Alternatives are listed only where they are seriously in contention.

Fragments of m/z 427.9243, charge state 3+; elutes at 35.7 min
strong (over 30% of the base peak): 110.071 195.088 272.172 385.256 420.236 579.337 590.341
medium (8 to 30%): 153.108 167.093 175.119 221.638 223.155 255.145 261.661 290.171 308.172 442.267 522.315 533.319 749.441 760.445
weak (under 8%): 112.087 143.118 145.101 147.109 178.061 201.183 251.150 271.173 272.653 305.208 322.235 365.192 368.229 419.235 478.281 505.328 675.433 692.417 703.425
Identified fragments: 110.071 is imm. H; 112.087 is imm. R-NH3; 167.093 is int GH-CO; 175.119 is y1; 195.088 is int GH; 223.155 is int HL-CO; 251.150 is int HL; 255.145 is y2-NH3; 261.661 is y4^2+; 272.172 is y2; 290.171 is y5^2+; 308.172 is int LGH; 365.192 is int GLGH; 368.229 is y3-NH3; 385.256 is y3; 420.236 is b1; 505.328 is a2; 522.315 is y4; 533.319 is b2; 579.337 is y5; 590.341 is b3; 675.433 is a4; 692.417 is y6; 703.425 is b4; 749.441 is y7; 760.445 is b5
Rank 1: (itraq8)-DLGLGHLPR
ID confidence: 99%
Monoisotopic mass: 1280.7508 Da
Precursor error: +0.2 ppm
Share of listed intensity explained: 84%
Backbone bonds with an ion: 8 of 8
Precursor neutral mass: 1280.751 Da

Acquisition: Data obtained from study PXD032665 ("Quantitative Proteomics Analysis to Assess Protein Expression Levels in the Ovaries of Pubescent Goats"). Origin (species): Capra hircus. Conditions of this sample: strain: Anhui white goat; material: ovary; itraq mix: prepubertal and pubertal ovaries. The enzyme used for digestion was trypsin. The instrument in this experiment was Q Exactive HF.